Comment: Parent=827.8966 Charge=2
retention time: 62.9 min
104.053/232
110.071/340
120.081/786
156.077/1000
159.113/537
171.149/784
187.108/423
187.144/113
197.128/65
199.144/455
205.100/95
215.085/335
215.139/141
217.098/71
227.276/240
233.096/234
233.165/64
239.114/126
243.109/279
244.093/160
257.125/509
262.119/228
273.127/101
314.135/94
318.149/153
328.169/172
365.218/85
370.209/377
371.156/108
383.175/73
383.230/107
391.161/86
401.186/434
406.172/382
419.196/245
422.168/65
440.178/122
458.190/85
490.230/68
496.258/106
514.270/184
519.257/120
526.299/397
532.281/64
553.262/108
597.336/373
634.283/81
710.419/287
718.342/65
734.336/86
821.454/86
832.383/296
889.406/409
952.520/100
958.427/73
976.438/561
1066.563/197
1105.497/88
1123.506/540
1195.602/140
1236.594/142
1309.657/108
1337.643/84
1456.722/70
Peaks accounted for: y1 +H 156.077; y2 +S 243.109; y3 +Y 406.172; y4 +I 519.257; y5 +D 634.283; y7 +PT 832.383; y8 +G 889.406; y9 +S 976.438; y10 +F 1123.506; y11 +L 1236.594; y12 +T 1337.643; b2 +SV 187.108; b3 +M 318.149; b4 +T 419.196; b5 +L 532.281; y9-H2O 958.427; y10-H2O 1105.497; b4-H2O 401.186; b5-H2O 514.270; a2 159.113; int TL-CO 187.144; int TL-H2O 197.128; int MT-CO 205.100; int MT-H2O 215.085; int TL 215.139; int MT 233.096; int PTD 314.135; int GPTD 371.156; imm(M) 104.053; imm(H) 110.071; imm(F) 120.081
Assignment: SVMTLFSGPTDIYSH
Posterior probability: 99%
Modifications: none | Elemental formula: C74H111N17O24S | Mass error: +4.7 ppm | Intensity explained: 59% | Bonds covered: 12 of 14 | Cleavage: one end was not made by the enzyme | Order taken from the database: S1-V2, P9-T10

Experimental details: Proteins were subjected to digestion with trypsin. Fragmented using HCD.